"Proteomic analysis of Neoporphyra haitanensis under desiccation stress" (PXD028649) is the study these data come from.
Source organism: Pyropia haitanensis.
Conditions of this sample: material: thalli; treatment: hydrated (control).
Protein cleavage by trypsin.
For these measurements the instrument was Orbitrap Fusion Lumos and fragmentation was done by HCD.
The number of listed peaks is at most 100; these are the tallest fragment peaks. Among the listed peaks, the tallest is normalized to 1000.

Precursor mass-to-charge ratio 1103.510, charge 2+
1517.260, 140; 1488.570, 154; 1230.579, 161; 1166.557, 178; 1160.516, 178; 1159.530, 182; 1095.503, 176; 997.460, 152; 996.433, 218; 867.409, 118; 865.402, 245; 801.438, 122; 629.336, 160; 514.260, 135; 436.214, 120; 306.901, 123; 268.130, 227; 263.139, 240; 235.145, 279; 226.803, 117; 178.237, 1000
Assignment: YVAPTSVEEAYMTAAADAAM[+15.9949]K
Match probability: 0.90
Calculated monoisotopic mass: 2204.9970 Da | Intensity explained: 36% | Cleavages seen: 5 of 20 | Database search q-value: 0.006 | Source protein: Uncharacterized protein (I4F81_004135, A0ACC3BV56) | Residues: 216-236 | Precursor neutral mass: 2205.005 Da | Order not shown by the fragments: Y1-V2, A3-A10, T13-D17, A18-K21
What each peak is:
436.214 y4
865.402 y9
996.433 y10
1159.530 y11
263.139 b2
1095.503 y11-CH4SO
514.260 b5-H2O
235.145 a2